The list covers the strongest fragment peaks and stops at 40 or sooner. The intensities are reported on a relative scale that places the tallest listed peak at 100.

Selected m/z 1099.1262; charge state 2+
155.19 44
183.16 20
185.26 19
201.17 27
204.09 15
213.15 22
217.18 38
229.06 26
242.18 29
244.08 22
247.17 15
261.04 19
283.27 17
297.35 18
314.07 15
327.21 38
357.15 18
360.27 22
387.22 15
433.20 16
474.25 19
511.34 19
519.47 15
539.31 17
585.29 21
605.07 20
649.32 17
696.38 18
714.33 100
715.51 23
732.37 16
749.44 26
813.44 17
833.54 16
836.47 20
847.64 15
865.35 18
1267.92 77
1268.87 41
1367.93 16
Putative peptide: [Gln->pyro-Glu]-QYLDQTVVPILLQALSTLAK
Estimated confidence: 50%
Competing matches: LQSLYIDQFRRLQYILK - 10%; something unlisted - 40%
Assignments (top candidate):
y5 519.47
y12 1267.92
b6 732.37
y2-NH3 201.17
y3-NH3 314.07
b6-H2O 714.33
a2 247.17
a3 360.27
b7-H2O or y8-H2O 813.44
b6-H2O 13C 715.51
y12 13C 1268.87

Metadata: The sample analysed here came from Apis mellifera. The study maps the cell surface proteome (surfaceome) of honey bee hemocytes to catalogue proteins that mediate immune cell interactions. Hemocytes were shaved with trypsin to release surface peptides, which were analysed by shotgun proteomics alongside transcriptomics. Experimental condition: material: hemocytes; extract: cell-surface tryptic shaving peptides. Digestion of the proteins employed trypsin. Run on Orbitrap Exploris 240, fragmented with HCD. Fragments were measured at unit resolution, so match them within 0.5 m/z.